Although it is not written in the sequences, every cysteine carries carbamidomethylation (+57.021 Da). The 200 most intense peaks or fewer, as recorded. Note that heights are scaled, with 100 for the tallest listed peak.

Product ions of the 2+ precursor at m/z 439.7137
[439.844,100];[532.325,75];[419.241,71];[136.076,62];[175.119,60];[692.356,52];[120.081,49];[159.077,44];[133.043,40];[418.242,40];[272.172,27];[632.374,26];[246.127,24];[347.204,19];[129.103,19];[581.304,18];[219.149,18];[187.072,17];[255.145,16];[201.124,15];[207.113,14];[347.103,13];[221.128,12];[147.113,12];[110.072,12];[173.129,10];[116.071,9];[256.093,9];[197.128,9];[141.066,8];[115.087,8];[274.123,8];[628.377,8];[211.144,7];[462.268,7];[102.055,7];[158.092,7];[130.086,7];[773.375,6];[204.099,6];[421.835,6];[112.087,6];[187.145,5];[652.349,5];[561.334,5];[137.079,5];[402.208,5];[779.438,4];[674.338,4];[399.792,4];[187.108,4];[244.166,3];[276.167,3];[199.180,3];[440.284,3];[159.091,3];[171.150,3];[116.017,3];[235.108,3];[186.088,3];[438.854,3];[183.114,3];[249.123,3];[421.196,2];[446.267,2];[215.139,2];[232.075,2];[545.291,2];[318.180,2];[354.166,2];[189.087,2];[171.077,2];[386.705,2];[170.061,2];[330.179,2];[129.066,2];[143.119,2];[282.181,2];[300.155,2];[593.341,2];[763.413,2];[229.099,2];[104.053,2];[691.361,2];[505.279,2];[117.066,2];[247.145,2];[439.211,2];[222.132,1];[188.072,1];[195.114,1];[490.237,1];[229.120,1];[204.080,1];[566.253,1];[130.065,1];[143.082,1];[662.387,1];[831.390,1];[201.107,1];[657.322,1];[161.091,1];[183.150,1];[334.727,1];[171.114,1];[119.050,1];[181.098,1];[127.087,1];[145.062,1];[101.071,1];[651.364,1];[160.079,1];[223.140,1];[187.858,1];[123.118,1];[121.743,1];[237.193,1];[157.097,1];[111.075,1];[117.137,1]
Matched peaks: 175.12 = y_1 +R; 272.17 = y_2 +P; 419.24 = y_3 +F; 532.33 = y_4 +L; 692.36 = y_5 +C; 187.07 = b_2 +DA; 347.10 = b_3 +C; 158.09 = y_1-NH3; 255.15 = y_2-NH3; 159.08 = a_2; 204.08 = internal AC-CO; 232.08 = internal AC; 246.13 = internal CL-CO; 274.12 = internal CL; 112.09 = imm(R-NH3); 120.08 = imm(F); 133.04 = imm(C(cam)); 160.08 = a_2 isotope
Sequences that fit:
1. DACLFPR	0.99
Mods: only the fixed ones
Elemental formula: C38H59N11O11S
Calculated mass: 877.4116 Da
Mass error: +1.4 ppm
Bond coverage: 5 of 6
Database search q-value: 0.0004
Organism: Trypanosoma brucei
Observed mass: 877.413 Da

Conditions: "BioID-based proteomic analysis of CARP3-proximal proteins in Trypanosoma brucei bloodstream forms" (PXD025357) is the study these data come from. The sample under study is from Trypanosoma brucei. Recorded for this sample: material: cells; time: bloodstream form. Digestion was done with trypsin. Analysis was carried out on Q Exactive. Multiply charged fragments may be listed at their singly charged m/z, since the data were charge-deconvoluted.